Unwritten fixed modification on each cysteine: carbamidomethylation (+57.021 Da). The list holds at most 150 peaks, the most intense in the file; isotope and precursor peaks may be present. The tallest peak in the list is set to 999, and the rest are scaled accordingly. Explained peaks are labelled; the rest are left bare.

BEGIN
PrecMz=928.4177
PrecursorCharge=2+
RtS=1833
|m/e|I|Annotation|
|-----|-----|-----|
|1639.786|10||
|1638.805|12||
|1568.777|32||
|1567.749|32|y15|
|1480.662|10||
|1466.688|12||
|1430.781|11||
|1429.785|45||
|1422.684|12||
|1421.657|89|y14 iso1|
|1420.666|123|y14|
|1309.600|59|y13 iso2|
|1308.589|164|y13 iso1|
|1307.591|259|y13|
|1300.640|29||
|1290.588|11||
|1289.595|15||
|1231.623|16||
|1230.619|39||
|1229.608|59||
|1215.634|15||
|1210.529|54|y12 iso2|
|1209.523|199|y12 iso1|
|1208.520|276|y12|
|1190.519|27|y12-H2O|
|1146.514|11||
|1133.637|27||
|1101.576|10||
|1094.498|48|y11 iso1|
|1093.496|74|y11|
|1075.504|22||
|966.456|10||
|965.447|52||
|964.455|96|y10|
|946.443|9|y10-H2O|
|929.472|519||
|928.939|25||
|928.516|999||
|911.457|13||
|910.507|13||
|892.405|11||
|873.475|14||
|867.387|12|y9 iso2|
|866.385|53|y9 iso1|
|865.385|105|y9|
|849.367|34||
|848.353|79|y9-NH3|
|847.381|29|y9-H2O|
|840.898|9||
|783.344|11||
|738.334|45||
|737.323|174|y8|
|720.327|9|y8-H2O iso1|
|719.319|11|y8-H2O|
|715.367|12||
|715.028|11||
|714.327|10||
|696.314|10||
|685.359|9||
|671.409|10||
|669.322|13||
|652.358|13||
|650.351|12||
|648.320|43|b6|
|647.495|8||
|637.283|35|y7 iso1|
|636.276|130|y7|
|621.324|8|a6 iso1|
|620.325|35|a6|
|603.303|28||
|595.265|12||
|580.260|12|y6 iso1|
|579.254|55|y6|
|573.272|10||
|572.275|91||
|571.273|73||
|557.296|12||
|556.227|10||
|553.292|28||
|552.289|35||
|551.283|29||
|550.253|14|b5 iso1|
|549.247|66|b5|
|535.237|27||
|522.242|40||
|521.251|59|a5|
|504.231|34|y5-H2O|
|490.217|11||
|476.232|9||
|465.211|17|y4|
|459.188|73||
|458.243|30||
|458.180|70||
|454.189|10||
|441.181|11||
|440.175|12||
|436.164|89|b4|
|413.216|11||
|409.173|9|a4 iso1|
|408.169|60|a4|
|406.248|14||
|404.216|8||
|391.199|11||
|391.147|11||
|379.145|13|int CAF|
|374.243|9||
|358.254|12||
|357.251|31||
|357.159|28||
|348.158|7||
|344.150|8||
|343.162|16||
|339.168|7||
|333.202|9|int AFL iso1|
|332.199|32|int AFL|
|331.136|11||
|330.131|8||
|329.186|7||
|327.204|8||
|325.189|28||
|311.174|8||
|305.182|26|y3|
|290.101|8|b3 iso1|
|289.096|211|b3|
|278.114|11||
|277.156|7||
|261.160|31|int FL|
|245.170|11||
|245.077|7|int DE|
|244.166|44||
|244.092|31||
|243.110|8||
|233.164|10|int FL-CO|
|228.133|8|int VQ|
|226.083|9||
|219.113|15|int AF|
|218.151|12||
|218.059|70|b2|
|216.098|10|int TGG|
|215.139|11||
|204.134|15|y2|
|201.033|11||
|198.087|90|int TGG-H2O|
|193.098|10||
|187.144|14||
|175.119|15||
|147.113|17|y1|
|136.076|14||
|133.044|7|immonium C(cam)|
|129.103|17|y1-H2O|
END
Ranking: {"GCAFLVDEVQTGGGCTGK": 0.99}
Mods: only the fixed ones; Molecular formula: C76H122N22O28S2; Theoretical neutral mass: 1854.8240 Da; Explained intensity: 49%; Taxon: Homo sapiens; Observed mass: 1854.821 Da; Order not shown by the fragments: G1-C2

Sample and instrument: The specimen is from Homo sapiens. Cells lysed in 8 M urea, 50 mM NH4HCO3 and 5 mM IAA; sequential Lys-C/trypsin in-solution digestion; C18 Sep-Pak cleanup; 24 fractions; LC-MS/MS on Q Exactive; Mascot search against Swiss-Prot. Conditions of this sample: run type: fraction series; strain: Hep3B; material: cells; health: hepatocellular carcinoma; method: Q Exactive, data-dependent LC-MS/MS; fraction: fraction 1. Peptides were fragmented with HCD.